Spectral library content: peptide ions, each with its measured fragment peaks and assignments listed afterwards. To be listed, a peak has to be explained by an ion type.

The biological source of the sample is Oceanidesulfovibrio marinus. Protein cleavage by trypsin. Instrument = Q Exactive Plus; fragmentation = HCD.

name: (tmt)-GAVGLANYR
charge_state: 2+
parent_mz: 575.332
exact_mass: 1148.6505
masses: [112.087,136.075,158.092,175.119,230.170,287.191,321.155,330.233,358.228,514.318,627.403,693.367,698.439,792.430,812.489]
heights: [90,317,193,713,999,81,140,135,297,145,265,84,126,86,147]
ann: ["immonium R-17","immonium Y","y1-17","y1","whole tag","b1","y2-17","a2","b2","b4","b5","y6","b6","y7","b7"]
Match confidence: 99%